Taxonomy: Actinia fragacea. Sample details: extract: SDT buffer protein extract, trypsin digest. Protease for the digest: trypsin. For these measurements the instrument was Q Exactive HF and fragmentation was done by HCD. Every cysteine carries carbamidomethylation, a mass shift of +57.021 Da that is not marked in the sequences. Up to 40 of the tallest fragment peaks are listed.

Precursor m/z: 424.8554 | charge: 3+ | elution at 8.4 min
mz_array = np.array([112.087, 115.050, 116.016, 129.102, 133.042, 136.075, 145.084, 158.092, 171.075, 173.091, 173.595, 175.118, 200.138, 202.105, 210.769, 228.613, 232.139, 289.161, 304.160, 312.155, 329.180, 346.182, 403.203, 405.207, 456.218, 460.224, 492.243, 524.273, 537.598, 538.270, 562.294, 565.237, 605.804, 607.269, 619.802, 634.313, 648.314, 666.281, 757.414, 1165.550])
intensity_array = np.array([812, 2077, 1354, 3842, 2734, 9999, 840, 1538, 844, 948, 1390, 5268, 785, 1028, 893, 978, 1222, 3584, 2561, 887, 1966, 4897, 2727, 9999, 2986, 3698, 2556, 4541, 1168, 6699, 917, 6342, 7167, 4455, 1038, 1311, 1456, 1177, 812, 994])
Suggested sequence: KAEYDTCTER
Reliability: 0.99
Mods: only the fixed ones | Molecular formula: C51H81N15O21S | Calculated monoisotopic mass: 1271.5452 Da | Precursor mass error: -0.7 ppm | Share of listed intensity explained: 46% | Backbone bonds with an ion: 8 of 9 | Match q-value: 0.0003 | Protein: Cytochrome b-c1 complex subunit 6, mitochondrial-like (LOC116295505, A0A6P8HS37) | Neutral mass: 1271.544 Da
Fragment matches:
imm R-NH3	112.087
imm C(cam)	133.042
imm Y	136.075
y1-NH3	158.092
y1	175.118
b2	200.138
y2	304.160
b3-NH3	312.155
b3	329.180
y3	405.207
b4	492.243
y4	565.237
b5	607.269
y5	666.281